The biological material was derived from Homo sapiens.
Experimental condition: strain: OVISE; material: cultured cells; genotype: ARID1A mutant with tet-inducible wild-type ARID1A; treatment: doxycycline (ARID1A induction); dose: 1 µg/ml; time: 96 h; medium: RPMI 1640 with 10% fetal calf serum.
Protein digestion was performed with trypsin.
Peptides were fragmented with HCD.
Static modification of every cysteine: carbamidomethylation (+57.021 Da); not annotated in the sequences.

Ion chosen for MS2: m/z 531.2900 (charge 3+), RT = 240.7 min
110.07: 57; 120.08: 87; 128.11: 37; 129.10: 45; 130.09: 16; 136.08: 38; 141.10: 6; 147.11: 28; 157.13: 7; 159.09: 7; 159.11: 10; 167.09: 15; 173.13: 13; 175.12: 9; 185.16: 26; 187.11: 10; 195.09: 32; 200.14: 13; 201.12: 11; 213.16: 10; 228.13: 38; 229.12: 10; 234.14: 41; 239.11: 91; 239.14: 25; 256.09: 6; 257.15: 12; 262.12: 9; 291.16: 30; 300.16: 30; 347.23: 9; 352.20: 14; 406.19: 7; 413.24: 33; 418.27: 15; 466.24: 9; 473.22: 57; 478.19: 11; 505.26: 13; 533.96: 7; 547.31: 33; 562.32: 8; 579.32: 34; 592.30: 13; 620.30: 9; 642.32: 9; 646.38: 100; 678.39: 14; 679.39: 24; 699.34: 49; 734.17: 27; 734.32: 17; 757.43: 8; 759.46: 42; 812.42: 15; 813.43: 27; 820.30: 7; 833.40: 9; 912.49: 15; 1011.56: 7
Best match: [Acetyl]-LTTDFNVIVEALSK (near certain, 99%)
Elemental formula: C72H118N16O24
Monoisotopic mass: 1590.8505 Da
Explained intensity: 46%
Precursor neutral mass: 1590.848 Da
Residues whose order the peaks leave open: L1-T2, T3-D4, N6-V7
Peak identities:
120.08	imm(F)
128.11	a1
129.10	y1-H2O
130.09	y1-NH3
147.11	y1
201.12	y4-NH3++
234.14	y2
239.14	b2-H2O
257.15	b2
300.16	internal VEA
347.23	y3
413.24	internal IVEA
418.27	y4
473.22	b4
547.31	y5
592.30	a5
620.30	b5
646.38	y6
759.46	y7
833.40	b7